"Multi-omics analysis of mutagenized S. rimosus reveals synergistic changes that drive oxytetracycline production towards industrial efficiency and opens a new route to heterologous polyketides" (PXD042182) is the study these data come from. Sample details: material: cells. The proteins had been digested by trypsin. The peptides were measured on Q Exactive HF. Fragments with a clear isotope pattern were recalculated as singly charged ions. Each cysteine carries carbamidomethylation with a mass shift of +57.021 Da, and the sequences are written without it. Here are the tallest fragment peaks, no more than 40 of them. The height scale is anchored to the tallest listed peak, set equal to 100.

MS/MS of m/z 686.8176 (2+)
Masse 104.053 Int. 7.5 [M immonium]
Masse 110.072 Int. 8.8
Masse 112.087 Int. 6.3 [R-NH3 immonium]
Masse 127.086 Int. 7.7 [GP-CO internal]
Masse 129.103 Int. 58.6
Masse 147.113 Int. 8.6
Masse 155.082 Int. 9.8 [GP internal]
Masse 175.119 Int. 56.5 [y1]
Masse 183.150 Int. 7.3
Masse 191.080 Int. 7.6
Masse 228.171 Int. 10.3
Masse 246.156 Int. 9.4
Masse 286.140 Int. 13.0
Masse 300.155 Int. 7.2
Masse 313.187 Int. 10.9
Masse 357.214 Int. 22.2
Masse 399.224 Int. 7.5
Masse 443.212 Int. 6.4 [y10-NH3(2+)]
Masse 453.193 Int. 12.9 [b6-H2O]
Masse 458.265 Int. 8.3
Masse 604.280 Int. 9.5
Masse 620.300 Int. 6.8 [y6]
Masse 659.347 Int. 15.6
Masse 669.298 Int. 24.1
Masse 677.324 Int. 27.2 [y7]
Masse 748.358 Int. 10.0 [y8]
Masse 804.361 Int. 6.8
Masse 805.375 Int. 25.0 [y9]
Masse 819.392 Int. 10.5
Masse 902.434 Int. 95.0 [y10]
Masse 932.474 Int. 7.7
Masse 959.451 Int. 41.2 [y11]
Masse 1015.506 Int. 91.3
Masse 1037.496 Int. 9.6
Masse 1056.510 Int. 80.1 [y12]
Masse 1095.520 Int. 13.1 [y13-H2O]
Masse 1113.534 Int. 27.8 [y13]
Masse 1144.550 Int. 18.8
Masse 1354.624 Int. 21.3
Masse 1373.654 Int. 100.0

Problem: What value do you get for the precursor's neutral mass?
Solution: The value is 1371.621 Da, the product of (m/z − 1.00728) and 2.

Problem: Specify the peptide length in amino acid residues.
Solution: The peptide has 16 residues.

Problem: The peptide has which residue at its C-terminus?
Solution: That is arginine (R).

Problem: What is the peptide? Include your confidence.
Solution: MGAGPGPGAGTSEAGR (prob. 99%)

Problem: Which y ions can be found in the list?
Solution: y1, y6, y7, y8, y9, y10, y11, y12 and y13.